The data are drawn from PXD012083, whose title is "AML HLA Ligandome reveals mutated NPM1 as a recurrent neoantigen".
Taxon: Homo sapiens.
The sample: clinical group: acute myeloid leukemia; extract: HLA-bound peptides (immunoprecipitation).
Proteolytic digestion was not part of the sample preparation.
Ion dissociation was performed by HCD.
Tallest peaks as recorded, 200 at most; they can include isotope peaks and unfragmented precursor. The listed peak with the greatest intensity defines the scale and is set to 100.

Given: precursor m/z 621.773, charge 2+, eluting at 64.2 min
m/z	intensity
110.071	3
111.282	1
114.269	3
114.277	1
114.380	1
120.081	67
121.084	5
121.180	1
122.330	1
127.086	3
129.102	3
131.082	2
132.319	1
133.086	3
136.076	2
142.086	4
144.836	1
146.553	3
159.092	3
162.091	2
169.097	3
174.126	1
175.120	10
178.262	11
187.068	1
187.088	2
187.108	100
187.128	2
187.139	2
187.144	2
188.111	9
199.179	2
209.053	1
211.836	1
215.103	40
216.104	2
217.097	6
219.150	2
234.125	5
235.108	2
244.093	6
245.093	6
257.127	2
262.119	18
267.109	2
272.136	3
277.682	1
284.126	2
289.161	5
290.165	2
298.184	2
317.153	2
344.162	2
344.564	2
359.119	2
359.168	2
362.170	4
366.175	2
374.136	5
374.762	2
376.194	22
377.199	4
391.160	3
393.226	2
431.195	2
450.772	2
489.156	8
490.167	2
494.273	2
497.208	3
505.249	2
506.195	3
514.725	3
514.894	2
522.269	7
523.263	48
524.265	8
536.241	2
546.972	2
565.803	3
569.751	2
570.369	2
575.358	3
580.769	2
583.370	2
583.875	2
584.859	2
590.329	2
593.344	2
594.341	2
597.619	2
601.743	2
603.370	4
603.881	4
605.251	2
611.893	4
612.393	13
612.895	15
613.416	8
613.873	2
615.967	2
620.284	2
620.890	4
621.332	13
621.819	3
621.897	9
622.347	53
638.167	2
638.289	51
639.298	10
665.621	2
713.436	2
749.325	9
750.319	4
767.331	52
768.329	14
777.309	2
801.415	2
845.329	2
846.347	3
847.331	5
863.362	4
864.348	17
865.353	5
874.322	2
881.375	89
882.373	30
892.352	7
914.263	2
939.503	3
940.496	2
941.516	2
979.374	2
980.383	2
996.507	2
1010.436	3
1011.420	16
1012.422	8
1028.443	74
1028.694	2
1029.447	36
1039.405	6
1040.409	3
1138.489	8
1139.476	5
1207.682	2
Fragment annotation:
mz,ion
175.120,y(1)
289.161,y(2)
376.194,y(3)
523.263,y(4)
638.289,y(5)
767.331,y(6)
881.375,y(7)
1028.443,y(8)
514.725,y(8)^2
215.103,b(2)
362.170,b(3)
605.251,b(5)
272.136,y(2)-NH3
359.168,y(3)-NH3
505.249,y(4)-H2O
749.325,y(6)-H2O
863.362,y(7)-H2O
864.348,y(7)-NH3
1010.436,y(8)-H2O
1011.420,y(8)-NH3
344.162,b(3)-H2O
187.108,a(2)
217.097,internal FS-H2O
234.125,internal FN-CO
235.108,internal FS
244.093,internal NE
262.119,internal FN
359.119,internal NED
391.160,internal FNE
120.081,imm F
121.084,imm F M+1
216.104,b(2) M+1
290.165,y(2) M+1
377.199,y(3) M+1
524.265,y(4) M+1
639.298,y(5) M+1
768.329,y(6) M+1
865.353,y(7)-NH3 M+1
882.373,y(7) M+1
1012.422,y(8)-NH3 M+1
1029.447,y(8) M+1
Possible peptides: {"DVFNEDFSNR": 0.99}
Chemical formula: C53H75N15O20
Theoretical neutral mass: 1241.5313 Da
Backbone bonds with an ion: 8 of 9
From protein: Sentrin-specific protease 5 (SENP5, Q96HI0)